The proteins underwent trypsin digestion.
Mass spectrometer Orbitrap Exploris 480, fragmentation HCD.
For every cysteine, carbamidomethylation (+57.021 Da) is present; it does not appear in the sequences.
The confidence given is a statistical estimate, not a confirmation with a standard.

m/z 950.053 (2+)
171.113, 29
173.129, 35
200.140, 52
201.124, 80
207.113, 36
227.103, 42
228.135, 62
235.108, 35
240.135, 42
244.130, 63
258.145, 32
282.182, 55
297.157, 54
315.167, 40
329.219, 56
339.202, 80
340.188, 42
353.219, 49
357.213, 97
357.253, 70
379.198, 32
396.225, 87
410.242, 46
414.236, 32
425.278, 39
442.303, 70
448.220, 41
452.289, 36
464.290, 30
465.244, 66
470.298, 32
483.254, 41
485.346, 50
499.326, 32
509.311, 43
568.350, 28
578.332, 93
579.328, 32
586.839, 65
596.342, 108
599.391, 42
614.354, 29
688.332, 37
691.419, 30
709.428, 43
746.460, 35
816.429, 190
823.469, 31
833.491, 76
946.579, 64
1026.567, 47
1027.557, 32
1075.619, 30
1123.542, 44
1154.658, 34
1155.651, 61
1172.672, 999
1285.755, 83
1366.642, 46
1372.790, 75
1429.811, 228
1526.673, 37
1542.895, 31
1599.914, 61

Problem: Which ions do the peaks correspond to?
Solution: 357.253: y3 | 485.346: y4 | 599.391: y5 | 746.460: y6 | 833.491: y7 | 946.579: y8 | 1075.619: y9 | 1172.672: y10 | 586.839: y10++ | 1285.755: y11 | 1372.790: y12 | 1429.811: y13 | 1542.895: y14 | 1599.914: y15 | 201.124: b2 | 357.213: b4 | 470.298: b5 | 614.354: b7 | 1154.658: y10-H2O | 1155.651: y10-NH3 | 578.332: y10-NH3++ | 282.182: b3-H2O | 339.202: b4-H2O | 452.289: b5-H2O | 509.311: b6-H2O | 596.342: b7-H2O | 709.428: b8-H2O | 173.129: a2 | 329.219: a4 | 442.303: a5 | 171.113: internal-GL | 207.113: internal-SF-CO | 227.103: internal-PE | 228.135: internal-GLG | 235.108: internal-SF | 240.135: internal-LGS-H2O | 244.130: internal-SVG | 258.145: internal-LGS | 315.167: internal-GLGS | 340.188: internal-IPE | 688.332: internal-PELSFN

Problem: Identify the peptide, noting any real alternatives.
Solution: LSVGLGSIPELSFNKPIK
Certainty: almost certain, 99%
Close rivals: nothing close

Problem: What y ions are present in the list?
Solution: y3, y4, y5, y6, y7, y8, y9, y10, y11, y12, y13, y14 and y15.

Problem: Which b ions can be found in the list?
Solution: b2, b4, b5 and b7.